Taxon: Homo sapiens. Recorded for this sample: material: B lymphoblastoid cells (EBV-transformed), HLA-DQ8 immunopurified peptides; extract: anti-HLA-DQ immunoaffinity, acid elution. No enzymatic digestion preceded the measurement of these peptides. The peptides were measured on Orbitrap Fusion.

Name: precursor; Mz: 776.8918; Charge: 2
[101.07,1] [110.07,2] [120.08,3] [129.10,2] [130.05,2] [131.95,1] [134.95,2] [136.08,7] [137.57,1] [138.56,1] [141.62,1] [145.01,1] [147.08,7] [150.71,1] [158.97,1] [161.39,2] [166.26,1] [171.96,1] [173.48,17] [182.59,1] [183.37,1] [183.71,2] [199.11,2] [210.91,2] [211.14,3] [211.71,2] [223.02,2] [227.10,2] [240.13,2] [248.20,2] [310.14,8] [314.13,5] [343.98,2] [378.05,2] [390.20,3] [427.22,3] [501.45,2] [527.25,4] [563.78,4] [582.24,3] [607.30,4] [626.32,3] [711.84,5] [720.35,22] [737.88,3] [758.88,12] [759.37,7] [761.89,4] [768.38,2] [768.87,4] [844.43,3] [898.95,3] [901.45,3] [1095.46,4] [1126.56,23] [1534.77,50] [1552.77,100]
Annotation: 390.20 -> y(3) +KEN, 527.25 -> y(4) +H, 626.32 -> y(5) +V, 844.43 -> y(7) +AF, 901.45 -> y(8) +G, 1126.56 -> y(10) +PQ, 563.78 -> y(10)^2+, 607.30 -> y(11)^2+ +S, 720.35 -> y(13)^2+ +PE, 211.14 -> b(2) +IP, 427.22 -> b(4) +ES, 711.84 -> y(13)-17^2+, 1552.77 -> precursor, 314.13 -> int PES, 101.07 -> Imm-Q, 110.07 -> Imm-H, 120.08 -> Imm-F
Possible peptides: {"IPESPQGAFVHKEN": "99%"}
Mods: none
Chemical formula: C69H105N19O22
Bonds covered: 9 of 13
Source protein: Matrix metalloproteinase-16 (MMP16, P51512)
Order taken from the database: P5-Q6, A8-F9, K12-N14